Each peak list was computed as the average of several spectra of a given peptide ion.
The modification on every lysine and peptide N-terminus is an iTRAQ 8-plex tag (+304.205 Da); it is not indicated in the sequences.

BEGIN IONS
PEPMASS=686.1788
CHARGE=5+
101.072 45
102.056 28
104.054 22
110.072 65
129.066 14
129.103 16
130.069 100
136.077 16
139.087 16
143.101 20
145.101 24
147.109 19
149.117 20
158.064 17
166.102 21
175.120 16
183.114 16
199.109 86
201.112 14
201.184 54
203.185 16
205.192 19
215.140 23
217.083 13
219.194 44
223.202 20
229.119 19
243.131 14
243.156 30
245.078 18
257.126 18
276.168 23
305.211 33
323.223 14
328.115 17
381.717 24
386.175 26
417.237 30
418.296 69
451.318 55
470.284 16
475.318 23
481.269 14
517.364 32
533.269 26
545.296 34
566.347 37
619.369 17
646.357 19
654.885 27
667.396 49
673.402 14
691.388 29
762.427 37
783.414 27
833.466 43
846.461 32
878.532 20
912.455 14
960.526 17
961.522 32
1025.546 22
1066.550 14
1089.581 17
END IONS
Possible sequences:
* IVFVDVRPDTMNIDETLIEAAITDK [leaning]
* IVFVDVRPDTMNIN(+0.98)ETLIEAAITDK [doubtful]
Fragment ions, assuming the first:
- 102.056: imm(E)
- 104.054: imm(M)
- 305.211: whole tag
- 418.296: b1
- 451.318: y1
- 517.364: b2
- 566.347: y2
- 667.396: y3
- 673.402: b9^2
- 846.461: b12^2
- 878.532: b5
- 960.526: b14^2
- 1066.550: b16-H2O^2

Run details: Sample: Escherichia coli. Which fragmentation method? HCD.